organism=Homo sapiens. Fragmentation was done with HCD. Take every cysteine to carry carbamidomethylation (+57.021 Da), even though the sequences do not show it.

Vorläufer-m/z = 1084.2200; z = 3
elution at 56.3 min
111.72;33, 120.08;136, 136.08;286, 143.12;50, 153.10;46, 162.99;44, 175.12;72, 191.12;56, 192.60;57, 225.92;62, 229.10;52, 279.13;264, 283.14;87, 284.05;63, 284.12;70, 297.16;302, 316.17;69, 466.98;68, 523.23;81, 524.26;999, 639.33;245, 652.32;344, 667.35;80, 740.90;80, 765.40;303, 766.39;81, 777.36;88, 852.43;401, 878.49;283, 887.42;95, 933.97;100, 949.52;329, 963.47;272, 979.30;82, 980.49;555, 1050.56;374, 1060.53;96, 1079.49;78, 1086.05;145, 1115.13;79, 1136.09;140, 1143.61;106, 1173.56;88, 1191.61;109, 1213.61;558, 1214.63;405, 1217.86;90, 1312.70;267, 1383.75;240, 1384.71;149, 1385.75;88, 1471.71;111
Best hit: PAQWGVNVQPYSGSPAN(+0.98)LAVYTALLQPHDR 95%
PTMs: deamidation on N17
Monoisotopic mass: 3249.6207 Da
Error: +5.4 ppm
Bonds covered: 15 of 29
Precursor neutral mass: 3249.638 Da
Order taken from the database: P1-Q3, G5-V6, N7-V8, P10-S14, P15-L18, V20-Y21, P27-D29
Assignments:
136.08  immonium Y
175.12  y1
284.12  PAN(+0.98) internal
297.16  b3
523.23  b5-NH3
524.26  y4
639.33  b6
652.32  y5
765.40  y6
852.43  b8
878.49  y7
949.52  y8
963.47  b9-NH3
980.49  b9
1050.56  y9
1060.53  b10-NH3
1136.09  y21(2+)
1191.61  y22-NH3(2+)
1312.70  y11
1383.75  y12
1384.71  y26(2+)
1471.71  b14